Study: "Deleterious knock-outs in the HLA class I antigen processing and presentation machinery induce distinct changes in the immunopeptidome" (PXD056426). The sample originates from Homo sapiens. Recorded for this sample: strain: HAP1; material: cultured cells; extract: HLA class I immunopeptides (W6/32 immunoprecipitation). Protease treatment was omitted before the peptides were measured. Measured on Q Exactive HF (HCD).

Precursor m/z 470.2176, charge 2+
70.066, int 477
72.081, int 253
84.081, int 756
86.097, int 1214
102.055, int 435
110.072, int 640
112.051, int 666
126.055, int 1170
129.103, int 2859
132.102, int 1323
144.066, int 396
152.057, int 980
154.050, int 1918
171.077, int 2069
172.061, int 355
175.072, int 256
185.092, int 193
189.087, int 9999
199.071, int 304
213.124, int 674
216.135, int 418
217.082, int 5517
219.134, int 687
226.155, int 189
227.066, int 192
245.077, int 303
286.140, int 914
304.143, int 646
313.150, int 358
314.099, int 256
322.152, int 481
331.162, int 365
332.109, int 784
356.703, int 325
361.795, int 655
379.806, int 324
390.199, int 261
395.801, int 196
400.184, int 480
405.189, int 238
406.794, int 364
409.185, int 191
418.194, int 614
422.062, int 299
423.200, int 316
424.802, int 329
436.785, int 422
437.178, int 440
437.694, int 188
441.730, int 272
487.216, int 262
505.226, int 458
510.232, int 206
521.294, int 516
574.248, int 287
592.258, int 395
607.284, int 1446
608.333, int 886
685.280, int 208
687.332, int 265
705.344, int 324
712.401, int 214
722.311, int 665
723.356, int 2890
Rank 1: SEDSKSSSL (weak, 60%); KDSSSSLTD (weak, 40%)
Another sequence also explains some of the peaks.
Peaks accounted for for the first candidate: 132.102 (y1); 219.134 (y2); 521.294 (y5); 723.356 (y7); 217.082 (b2); 332.109 (b3); 705.344 (y7-H2O); 199.071 (b2-H2O); 314.099 (b3-H2O); 189.087 (a2); 175.072 (internal SS); 216.135 (internal SK); 227.066 (internal ED-H2O); 245.077 (internal ED); 313.150 (internal DSK-H2O); 331.162 (internal DSK); 390.199 (internal SKSS); 418.194 (internal DSKS); 84.081 (imm K-NH3); 86.097 (imm L/I); 102.055 (imm E)